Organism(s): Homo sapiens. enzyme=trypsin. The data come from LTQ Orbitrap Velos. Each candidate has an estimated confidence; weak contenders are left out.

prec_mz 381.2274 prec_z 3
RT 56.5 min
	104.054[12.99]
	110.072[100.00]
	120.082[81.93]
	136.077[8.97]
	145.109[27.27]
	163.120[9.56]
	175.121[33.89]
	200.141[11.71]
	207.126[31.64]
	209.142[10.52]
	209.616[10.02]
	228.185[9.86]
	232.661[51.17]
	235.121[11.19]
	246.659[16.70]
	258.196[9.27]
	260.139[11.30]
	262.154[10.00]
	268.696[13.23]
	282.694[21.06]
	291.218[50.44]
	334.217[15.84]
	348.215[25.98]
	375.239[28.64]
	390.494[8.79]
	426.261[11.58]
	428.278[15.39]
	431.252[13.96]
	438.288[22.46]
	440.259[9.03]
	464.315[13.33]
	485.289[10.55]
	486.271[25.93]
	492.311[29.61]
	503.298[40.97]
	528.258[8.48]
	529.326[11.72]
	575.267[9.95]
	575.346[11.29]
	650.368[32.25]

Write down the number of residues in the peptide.
8 residues long.

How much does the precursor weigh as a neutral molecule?
1140.660 Da; that is (m/z − 1.00728) times 3.

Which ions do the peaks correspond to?
175.121 = y1 +R | 262.154 = y2 +S | 375.239 = y3 +L | 503.298 = y4 +Q | 650.368 = y5 +F | 258.196 = b1 +[iTRAQ4plex]-L | 492.311 = b3 +PH | 246.659 = b3 2+ | 485.289 = y4-H2O | 486.271 = y4-NH3 | 464.315 = a3 | 207.126 = PH-CO internal | 235.121 = PH internal | 110.072 = Imm-H | 120.082 = Imm-F | 145.109 = intact tag

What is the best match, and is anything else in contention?
1. [iTRAQ4plex]-LPHFQLSR | 0.99

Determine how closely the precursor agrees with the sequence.
That is an error of +6.8 ppm, since the calculated m/z is 381.2248.

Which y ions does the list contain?
y1, y2, y3, y4 and y5.